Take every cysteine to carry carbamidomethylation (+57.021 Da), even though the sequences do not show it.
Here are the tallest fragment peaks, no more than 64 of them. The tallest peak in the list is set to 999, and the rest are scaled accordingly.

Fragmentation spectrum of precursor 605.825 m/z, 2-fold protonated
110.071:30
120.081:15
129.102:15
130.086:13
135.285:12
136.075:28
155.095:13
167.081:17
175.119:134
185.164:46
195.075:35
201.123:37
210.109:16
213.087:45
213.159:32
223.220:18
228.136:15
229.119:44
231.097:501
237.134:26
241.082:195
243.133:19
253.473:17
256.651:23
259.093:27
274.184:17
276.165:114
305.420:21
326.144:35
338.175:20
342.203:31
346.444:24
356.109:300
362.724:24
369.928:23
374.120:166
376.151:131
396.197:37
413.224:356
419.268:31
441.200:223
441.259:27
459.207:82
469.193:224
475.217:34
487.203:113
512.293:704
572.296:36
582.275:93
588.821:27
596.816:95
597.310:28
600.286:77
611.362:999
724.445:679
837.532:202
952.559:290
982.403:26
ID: EEDLLVVHTR - 99%
Explained intensity: 86%
Bond coverage: 8 of 9
Protein's organism: Homo sapiens
Neutral mass: 1209.635 Da
Residues whose order the peaks leave open: none
Peak assignments: 175.119 y1; 276.165 y2; 413.224 y3; 512.293 y4; 611.362 y5; 724.445 y6; 362.724 y6²⁺; 837.532 y7; 419.268 y7²⁺; 952.559 y8; 259.093 b2; 374.120 b3; 487.203 b4; 600.286 b5; 396.197 y3-NH3; 241.082 b2-H2O; 356.109 b3-H2O; 469.193 b4-H2O; 582.275 b5-H2O; 231.097 a2; 459.207 a4; 572.296 a5; 596.816 precursor-H2O²⁺; 597.310 precursor-NH3²⁺; 185.164 int. LV-CO; 201.123 int. DL-CO; 213.159 int. LV; 229.119 int. DL; 237.134 int. VH; 342.203 int. DLL; 110.071 H immonium

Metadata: The analysed material came from Homo sapiens. These are HCD spectra.